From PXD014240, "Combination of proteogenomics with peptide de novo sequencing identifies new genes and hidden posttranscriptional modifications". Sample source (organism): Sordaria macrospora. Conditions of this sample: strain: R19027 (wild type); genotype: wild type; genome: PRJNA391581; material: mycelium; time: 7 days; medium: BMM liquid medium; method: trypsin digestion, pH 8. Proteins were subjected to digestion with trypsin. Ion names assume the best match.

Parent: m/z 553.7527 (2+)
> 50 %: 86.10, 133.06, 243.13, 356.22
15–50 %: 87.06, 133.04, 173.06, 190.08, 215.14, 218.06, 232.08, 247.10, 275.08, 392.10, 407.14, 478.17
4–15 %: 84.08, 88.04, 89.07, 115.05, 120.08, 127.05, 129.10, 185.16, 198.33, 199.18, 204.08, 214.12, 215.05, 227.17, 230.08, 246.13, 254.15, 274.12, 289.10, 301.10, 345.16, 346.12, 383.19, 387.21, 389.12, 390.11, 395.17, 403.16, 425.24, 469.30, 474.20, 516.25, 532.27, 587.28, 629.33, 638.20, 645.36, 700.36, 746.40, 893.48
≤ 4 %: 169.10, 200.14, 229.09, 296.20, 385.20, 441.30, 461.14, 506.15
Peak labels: 133.06 -> y1, 243.13 -> b2, 86.10 -> imm(L/I), 356.22 -> b3, 407.14 -> y4, 215.14 -> a2, 133.04 -> imm(C(cam)), 232.08 -> internal C[Carbamidomethyl]A, 275.08 -> internal C[Carbamidomethyl]GG, 247.10 -> y3, 478.17 -> y5, 190.08 -> y2, 173.06 -> y2-NH3, 87.06 -> imm(N), 392.10 -> internal C[Carbamidomethyl]AC[Carbamidomethyl], 218.06 -> internal C[Carbamidomethyl]G, 390.11 -> y4-NH3, 516.25 -> internal ELLC[Carbamidomethyl], 274.12 -> internal LC[Carbamidomethyl], 387.21 -> internal LLC[Carbamidomethyl], 345.16 -> internal LC[Carbamidomethyl]A, 638.20 -> y6, 629.33 -> b5, 227.17 -> internal LL, 346.12 -> internal AC[Carbamidomethyl]GG, 230.08 -> y3-NH3, 469.30 -> b4, 204.08 -> internal C[Carbamidomethyl]A-CO, 289.10 -> internal AC[Carbamidomethyl]G, 389.12 -> y4-H2O, 700.36 -> b6, 246.13 -> internal LC[Carbamidomethyl]-CO, 199.18 -> internal LL-CO, 115.05 -> y1-H2O, 441.30 -> a4, 461.14 -> y5-NH3, 229.09 -> y3-H2O
Sequences that fit: {"IELLC[Carbamidomethyl]AC[Carbamidomethyl]GGN": 0.99}
Theoretical neutral mass: 1105.4896 Da | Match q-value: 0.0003 | Protein match: Uncharacterized protein (SMACR_07978, A0A8S8ZTL5) | Location: 214-223 | Cleavage: one end was not made by the enzyme | Stretches of unproven order: I1-E2